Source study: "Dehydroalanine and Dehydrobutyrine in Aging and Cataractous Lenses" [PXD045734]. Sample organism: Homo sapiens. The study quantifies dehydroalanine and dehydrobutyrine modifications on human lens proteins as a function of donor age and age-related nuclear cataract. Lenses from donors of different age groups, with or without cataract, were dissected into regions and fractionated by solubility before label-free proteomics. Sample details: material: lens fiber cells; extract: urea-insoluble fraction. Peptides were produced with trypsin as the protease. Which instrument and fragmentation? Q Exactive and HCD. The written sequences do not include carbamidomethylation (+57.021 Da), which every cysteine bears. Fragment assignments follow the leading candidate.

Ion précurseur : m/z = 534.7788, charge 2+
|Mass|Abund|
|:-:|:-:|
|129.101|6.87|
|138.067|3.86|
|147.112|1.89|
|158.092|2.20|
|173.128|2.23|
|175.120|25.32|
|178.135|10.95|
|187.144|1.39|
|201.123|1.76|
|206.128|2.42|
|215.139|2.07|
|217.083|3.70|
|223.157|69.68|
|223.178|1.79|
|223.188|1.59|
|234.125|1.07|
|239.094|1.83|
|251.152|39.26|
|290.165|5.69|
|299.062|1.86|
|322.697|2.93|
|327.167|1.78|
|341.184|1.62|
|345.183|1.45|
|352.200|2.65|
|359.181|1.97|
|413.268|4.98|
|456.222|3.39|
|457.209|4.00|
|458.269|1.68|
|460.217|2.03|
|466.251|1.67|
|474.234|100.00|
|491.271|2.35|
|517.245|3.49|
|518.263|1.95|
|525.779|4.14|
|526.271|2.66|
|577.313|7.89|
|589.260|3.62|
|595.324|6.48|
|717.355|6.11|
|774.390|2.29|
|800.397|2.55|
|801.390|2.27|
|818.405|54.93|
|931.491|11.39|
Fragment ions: [(175.120, "y1"), (474.234, "y4"), (589.260, "y5"), (717.355, "y6"), (359.181, "y6²⁺"), (818.405, "y7"), (931.491, "y8"), (466.251, "y8²⁺"), (251.152, "b2"), (352.200, "b3"), (595.324, "b5"), (158.092, "y1-NH3"), (456.222, "y4-H2O"), (457.209, "y4-NH3"), (800.397, "y7-H2O"), (577.313, "b5-H2O"), (223.157, "a2"), (187.144, "internal-IT-CO"), (215.139, "internal-IT"), (341.184, "internal-KDP")]
Assignment: HITKDPSDR
Probability: 0.99
Theoretical neutral mass: 1067.5360 Da
Error: +6.6 ppm
Cleavages seen: 6 of 8
Source protein: NADH-cytochrome b5 reductase 2 (CYB5R2, Q6BCY4)
Organism: Homo sapiens
Measured neutral mass: 1067.543 Da
Residues the ladder does not order: P6-D8